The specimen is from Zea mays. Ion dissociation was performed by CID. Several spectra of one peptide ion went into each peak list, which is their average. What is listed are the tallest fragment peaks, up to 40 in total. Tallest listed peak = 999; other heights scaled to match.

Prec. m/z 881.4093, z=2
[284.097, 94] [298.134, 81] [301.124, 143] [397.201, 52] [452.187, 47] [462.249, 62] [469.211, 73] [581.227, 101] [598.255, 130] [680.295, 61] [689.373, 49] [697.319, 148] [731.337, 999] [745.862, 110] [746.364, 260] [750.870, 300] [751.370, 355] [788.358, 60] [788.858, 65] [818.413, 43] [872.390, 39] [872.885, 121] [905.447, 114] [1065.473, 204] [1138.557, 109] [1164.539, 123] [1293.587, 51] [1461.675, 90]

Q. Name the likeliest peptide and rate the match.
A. WNPAEVC(cam)SENLDVTK
How sure: very strong, 99%

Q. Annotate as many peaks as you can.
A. y4 at 462.25 | y6 at 689.37 | y7 at 818.41 | y8 at 905.45 | y9 at 1065.47 | y10 at 1164.54 | y11 at 1293.59 | y13 at 1461.68 | y13 2+ at 731.34 | y14 2+ at 788.36 | b2 at 301.12 | b4 at 469.21 | b5 at 598.26 | b6 at 697.32 | b2-NH3 at 284.10 | b4-NH3 at 452.19 | b5-NH3 at 581.23 | b6-NH3 at 680.30 | precursor-H2O 2+ at 872.39 | precursor-NH3 2+ at 872.89 | internal PAE at 298.13 | internal PAEV at 397.20 | y14 2+ isotope at 788.86

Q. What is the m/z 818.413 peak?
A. That's y7 at m/z 818.413, in other words the last 7 residues (ENLDVTK), charge 1+.

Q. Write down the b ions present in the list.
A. b2, b4, b5 and b6.